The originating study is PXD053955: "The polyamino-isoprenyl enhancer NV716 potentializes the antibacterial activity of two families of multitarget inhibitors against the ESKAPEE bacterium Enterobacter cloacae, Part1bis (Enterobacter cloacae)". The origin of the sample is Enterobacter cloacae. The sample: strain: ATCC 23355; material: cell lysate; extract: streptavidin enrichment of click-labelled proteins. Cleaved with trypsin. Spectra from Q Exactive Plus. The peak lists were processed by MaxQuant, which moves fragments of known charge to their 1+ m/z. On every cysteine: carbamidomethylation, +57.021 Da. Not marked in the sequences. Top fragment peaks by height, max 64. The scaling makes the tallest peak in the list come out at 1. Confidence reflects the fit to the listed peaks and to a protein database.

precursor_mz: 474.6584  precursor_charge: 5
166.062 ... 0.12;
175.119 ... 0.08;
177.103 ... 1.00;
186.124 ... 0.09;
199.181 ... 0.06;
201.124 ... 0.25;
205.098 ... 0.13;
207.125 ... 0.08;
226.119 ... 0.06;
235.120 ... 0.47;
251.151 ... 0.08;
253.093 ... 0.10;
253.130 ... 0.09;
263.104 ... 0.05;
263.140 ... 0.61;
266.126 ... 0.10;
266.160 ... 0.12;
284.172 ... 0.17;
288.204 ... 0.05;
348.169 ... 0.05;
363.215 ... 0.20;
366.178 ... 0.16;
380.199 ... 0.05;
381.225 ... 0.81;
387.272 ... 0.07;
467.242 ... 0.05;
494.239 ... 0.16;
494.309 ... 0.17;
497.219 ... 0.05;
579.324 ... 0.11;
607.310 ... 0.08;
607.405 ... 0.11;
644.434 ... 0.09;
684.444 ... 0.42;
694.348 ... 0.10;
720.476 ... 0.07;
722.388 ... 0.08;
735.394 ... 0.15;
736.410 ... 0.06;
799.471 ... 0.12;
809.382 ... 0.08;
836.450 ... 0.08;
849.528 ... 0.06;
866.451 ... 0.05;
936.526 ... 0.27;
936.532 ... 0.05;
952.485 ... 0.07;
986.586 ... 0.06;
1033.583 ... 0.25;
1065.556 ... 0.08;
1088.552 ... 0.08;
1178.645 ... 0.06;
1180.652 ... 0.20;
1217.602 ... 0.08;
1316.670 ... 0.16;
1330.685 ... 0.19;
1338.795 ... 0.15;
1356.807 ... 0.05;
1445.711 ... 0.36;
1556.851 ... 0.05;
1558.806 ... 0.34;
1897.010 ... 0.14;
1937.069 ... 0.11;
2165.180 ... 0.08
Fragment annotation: a2 177.103; b2 205.098; y2-18 266.160; y2 284.172; y3-18 363.215; internal DIH 366.178; y3 381.225; internal DIHQ 494.239; y4 494.309; y5 607.405; y6 720.476; y18^3 722.388; y12^2 736.410; y7 849.528; y8 986.586; y11-18 1338.795; y11 1356.807; y16 1937.069; y18 2165.180
Top hit: GFDIHQLSDEKIHELIIPHK
Confidence: secure, 99%
PTMs: none | Precursor error: +0.7 ppm | Bonds covered: 11 of 19 | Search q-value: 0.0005 | Source protein: DEAD/DEAH box helicase family protein (HWQ14_10605, A0A7H8UE78) | Residues: 806-825 | Precursor neutral mass: 2368.256 Da